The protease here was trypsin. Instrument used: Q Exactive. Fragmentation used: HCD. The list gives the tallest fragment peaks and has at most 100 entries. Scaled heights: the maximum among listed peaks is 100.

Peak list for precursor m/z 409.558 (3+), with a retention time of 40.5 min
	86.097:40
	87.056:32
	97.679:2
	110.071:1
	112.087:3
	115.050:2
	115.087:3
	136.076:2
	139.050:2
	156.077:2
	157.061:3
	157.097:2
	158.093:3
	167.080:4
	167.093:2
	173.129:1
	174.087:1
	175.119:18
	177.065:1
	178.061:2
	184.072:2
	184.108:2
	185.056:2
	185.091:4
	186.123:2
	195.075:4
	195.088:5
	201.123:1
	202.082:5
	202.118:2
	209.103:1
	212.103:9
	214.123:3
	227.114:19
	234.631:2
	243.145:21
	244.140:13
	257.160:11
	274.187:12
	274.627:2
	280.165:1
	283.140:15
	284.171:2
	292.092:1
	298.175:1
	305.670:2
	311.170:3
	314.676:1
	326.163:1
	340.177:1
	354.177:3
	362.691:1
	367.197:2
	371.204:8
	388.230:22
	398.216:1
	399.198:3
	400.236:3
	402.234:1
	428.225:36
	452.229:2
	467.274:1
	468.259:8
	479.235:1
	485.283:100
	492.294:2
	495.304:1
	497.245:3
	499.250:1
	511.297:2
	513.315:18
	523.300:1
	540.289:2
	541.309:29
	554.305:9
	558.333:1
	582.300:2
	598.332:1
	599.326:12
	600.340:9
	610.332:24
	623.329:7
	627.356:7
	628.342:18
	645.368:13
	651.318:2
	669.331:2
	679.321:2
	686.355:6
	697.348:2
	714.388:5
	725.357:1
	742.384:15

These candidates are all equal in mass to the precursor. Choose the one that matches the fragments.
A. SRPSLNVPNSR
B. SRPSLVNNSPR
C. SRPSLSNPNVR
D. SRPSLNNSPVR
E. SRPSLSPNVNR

(C)
b and y ions matched to peaks: 5 for A, 5 for B, 13 for C, 7 for D and 9 for E.

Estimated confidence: near certain, 99%
Assignments: 175.119 y1 +R, 274.187 y2 +V, 388.230 y3 +N, 485.283 y4 +P, 243.145 y4(2+), 599.326 y5 +N, 686.355 y6 +S, 244.140 b2 +SR, 428.225 b4 +PS, 541.309 b5 +L, 628.342 b6 +S, 314.676 b6(2+), 742.384 b7 +N, 158.093 y1-NH3, 257.160 y2-NH3, 371.204 y3-NH3, 467.274 y4-H2O, 468.259 y4-NH3, 234.631 y4-NH3(2+), 582.300 y5-NH3, 669.331 y6-NH3, 227.114 b2-NH3, 523.300 b5-H2O, 610.332 b6-H2O, 305.670 b6-H2O(2+), 725.357 b7-NH3, 362.691 b7-H2O(2+), 513.315 a5, 714.388 a7, 157.097 int PS-CO, 167.080 int PS-H2O, 173.129 int SL-CO, 174.087 int SN-CO, 184.072 int SN-H2O, 184.108 int NP-CO, 185.091 int PS, 201.123 int SL, 202.082 int SN, 212.103 int NP, 280.165 int PSL-H2O, 298.175 int PSL, 311.170 int PNV, 499.250 int PSLSN, 86.097 immonium L/I, 87.056 immonium N, 112.087 immonium R-NH3